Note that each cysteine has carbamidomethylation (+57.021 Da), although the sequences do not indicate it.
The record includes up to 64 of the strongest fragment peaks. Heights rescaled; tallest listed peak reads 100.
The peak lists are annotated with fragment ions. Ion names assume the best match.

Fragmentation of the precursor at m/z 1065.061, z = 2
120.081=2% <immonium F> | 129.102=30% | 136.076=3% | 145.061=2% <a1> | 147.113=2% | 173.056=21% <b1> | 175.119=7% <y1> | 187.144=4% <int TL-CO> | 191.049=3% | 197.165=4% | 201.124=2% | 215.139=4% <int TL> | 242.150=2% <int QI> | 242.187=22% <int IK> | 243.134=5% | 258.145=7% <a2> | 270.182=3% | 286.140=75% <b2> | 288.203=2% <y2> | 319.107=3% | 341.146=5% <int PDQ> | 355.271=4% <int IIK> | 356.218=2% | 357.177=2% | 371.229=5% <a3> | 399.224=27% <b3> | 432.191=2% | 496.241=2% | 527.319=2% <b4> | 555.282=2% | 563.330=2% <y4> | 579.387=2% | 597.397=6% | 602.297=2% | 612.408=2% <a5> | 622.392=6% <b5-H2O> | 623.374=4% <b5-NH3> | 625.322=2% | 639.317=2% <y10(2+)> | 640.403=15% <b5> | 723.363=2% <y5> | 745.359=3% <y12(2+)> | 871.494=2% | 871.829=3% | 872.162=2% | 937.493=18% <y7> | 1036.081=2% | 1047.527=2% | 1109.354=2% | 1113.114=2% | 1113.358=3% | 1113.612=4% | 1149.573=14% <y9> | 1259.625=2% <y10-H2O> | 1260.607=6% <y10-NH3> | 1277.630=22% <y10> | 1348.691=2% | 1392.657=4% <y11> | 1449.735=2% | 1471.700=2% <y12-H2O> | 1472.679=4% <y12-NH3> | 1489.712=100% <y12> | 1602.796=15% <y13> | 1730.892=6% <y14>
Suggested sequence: [+43.0058]-EIIKIPDQPDTLCFQIR, 99%
Mods: carbamylation on the N-terminus
Calculated monoisotopic mass: 2128.0987 Da
Share of listed intensity explained: 81%
Protein match: Phosphatidylinositol 3,4,5-trisphosphate-dependent Rac exchanger 1 protein (PREX1, Q8TCU6)
Residues: 708-724
Organism: Homo sapiens
Precursor neutral mass: 2128.107 Da
Stretches of unproven order: P9-D10, T11-L12, F14-Q15

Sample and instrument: Organism(s): Homo sapiens. The sample: clinical group: histologically normal; time: adult; material: natural killer cells; extract: basic reversed-phase peptide fractionation; method: basic reversed-phase fractionation, LTQ Orbitrap Elite; fraction: 16. The peptides result from digestion with trypsin. For these spectra the fragmentation method was HCD.